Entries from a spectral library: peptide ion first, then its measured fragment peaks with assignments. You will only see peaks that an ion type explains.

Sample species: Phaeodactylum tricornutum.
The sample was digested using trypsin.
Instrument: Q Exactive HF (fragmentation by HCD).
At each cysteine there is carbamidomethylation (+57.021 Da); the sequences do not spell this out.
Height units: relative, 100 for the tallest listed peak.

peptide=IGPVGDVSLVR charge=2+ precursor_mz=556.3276
143.118 : 11.90 [a2], 158.093 : 10.28 [y1-17]
175.120 : 65.67 [y1], 387.271 : 13.13 [y3]
474.304 : 9.42 [y4], 573.370 : 37.94 [y5]
688.390 : 10.59 [y6], 745.422 : 100.00 [y7]
844.487 : 40.04 [y8]
How sure: confident, 99%

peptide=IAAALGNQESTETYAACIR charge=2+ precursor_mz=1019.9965
101.071 : 9.56 [imm. Q], 136.075 : 28.42 [imm. Y]
157.133 : 30.37 [a2], 175.118 : 40.75 [y1]
185.128 : 66.70 [b2], 214.119 : 51.12 [AAA internal]
256.165 : 100.00 [b3], 258.107 : 8.58 [QE internal]
299.208 : 42.41 [a4], 327.201 : 75.73 [b4]
413.215 : 7.73 [LGNQ internal], 448.229 : 13.15 [y3]
519.266 : 11.80 [y4], 590.304 : 41.82 [y5]
753.362 : 28.52 [y6], 854.415 : 31.62 [y7]
983.452 : 15.56 [y8], 1084.493 : 29.47 [y9]
1171.524 : 67.48 [y10], 1300.583 : 50.68 [y11]
1411.605 : 10.82 [y12-17], 1428.647 : 11.70 [y12]
1582.670 : 9.31 [y14-17], 1599.717 : 66.80 [y14]
1712.764 : 9.30 [y15]
How sure: confident, 99%

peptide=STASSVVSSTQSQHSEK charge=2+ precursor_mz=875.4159
171.076 : 58.79 [b2-18], 189.087 : 11.88 [b2]
242.114 : 36.65 [b3-18], 256.130 : 13.55 [SSV-18 internal]
260.124 : 13.22 [b3], 274.141 : 12.34 [SSV internal]
500.245 : 55.18 [y4], 515.247 : 10.74 [b6-18]
697.327 : 8.66 [y6-18], 715.333 : 14.95 [y6]
843.383 : 12.23 [y7], 944.427 : 15.06 [y8]
1031.472 : 35.11 [y9], 1100.484 : 12.23 [y10-18]
1101.466 : 12.47 [y10-17], 1118.505 : 100.00 [y10]
1217.579 : 93.31 [y11], 1316.631 : 14.01 [y12]
How sure: confident, 99%